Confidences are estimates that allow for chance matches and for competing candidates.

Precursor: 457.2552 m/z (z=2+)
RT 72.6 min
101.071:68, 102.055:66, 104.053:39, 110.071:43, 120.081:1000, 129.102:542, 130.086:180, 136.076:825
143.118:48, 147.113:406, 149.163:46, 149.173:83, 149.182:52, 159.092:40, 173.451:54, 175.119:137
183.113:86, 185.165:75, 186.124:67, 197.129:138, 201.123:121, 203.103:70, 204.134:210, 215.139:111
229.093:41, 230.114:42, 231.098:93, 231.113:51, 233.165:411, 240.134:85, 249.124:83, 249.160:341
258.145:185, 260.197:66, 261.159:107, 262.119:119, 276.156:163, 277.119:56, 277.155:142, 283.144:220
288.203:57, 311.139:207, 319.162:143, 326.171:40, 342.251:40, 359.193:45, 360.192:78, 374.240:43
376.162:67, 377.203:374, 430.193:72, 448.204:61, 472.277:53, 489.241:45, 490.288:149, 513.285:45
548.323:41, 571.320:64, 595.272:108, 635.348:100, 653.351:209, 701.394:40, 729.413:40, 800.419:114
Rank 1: IFYLTEK
Match probability: 0.99
Mods: none; Calculated monoisotopic mass: 912.4957 Da; Mass error: +0.2 ppm; Explained intensity: 69%; Protein match: Uncharacterized protein (HMPREF0397_0275, D5RAP0); Position in protein: 46-52; Protein's organism: Fusobacterium nucleatum
Fragment assignments:
- 102.055: imm E
- 120.081: imm F
- 129.102: y1-H2O
- 130.086: y1-NH3
- 136.076: imm Y
- 147.113: y1
- 197.129: internal LT-H2O
- 203.103: internal TE-CO
- 215.139: internal LT
- 231.098: internal TE
- 233.165: a2
- 249.160: internal YL-CO
- 258.145: y2-H2O
- 261.159: b2
- 276.156: y2
- 277.155: internal YL
- 283.144: internal FY-CO
- 311.139: internal FY
- 359.193: y3-H2O
- 377.203: y3
- 472.277: y4-H2O
- 490.288: y4
- 653.351: y5
- 800.419: y6

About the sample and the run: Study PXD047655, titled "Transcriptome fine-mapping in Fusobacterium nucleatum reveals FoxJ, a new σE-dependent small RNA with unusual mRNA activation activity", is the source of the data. Biological source: Fusobacterium nucleatum subsp. nucleatum ATCC 23726. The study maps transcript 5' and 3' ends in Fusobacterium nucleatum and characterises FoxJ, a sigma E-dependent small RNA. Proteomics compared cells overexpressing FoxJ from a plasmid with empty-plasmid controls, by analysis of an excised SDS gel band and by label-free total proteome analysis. Sample conditions: strain: ATCC 23726; material: cells; genome: NZ_CP028109.1. For digestion, trypsin was used. Instrument: Orbitrap Fusion; fragmentation: HCD.